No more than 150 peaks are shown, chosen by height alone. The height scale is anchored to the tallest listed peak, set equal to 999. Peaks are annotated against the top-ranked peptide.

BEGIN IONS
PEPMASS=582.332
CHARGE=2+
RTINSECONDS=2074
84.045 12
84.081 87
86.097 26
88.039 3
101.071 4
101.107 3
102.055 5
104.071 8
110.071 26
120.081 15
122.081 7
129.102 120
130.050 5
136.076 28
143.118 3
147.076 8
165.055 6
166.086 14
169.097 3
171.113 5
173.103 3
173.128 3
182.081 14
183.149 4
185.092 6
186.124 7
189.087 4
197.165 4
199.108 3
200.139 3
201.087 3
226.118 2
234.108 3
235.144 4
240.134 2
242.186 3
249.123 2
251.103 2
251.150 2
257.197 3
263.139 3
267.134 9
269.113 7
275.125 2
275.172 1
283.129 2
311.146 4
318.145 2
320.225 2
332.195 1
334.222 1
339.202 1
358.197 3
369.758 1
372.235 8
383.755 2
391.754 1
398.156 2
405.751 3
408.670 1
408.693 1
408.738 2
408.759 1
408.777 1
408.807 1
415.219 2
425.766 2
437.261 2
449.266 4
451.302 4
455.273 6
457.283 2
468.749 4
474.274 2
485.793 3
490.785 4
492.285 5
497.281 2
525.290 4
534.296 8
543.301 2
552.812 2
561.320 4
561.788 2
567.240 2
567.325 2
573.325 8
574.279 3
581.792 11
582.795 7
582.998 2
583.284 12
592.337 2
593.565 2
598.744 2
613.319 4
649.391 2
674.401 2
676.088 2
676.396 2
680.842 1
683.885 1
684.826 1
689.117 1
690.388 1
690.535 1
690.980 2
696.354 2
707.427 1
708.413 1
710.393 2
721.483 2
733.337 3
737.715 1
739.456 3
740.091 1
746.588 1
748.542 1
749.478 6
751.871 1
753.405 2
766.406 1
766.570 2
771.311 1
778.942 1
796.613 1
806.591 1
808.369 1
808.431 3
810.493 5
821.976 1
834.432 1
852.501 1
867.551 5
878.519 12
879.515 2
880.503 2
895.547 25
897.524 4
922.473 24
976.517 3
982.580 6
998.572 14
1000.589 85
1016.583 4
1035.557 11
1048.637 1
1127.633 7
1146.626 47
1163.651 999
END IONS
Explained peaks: 1163.65 precursor, 84.08 K-NH3 immonium, 86.10 L/I immonium, 922.47 y9, 120.08 F immonium, 166.09 y1, 998.57 b10, 1035.56 y10, 267.13 y2, 573.33 precursor-H2O(2+), 810.49 b8, 897.52 b9, 490.79 b10-H2O(2+), 449.27 b9(2+), 101.11 a1, 242.19 b2, 739.46 b7, 405.75 b8(2+), 808.43 y8, 249.12 y2-H2O, 880.50 b9-NH3, 339.20 b3-NH3
Candidate: KINGRVAASTF
P(correct): 90%
Molecular formula: C51H86N16O15
Calculated mass: 1162.6459 Da
Matched intensity: 63%
Cleavages seen: 7 of 10
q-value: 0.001
Organism: Homo sapiens
Precursor neutral mass: 1162.649 Da
Order not shown by the fragments: G4-A7

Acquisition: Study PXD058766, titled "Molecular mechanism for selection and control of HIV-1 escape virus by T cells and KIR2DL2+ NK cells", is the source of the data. Organisms in this study: Homo sapiens and Human immunodeficiency virus 1. Experimental condition: strain: CD4.221-C*12:02; material: B lymphoblastoid cells; treatment: HIV-1 NL4-3 PolV472A infection; genotype: virus Pol V472A mutant; time: 3 days post infection; extract: HLA class I peptides (W6/32 immunoprecipitation); fraction: odd fraction pool. Enzyme: none (no digestion step). For these measurements the instrument was Q Exactive HF.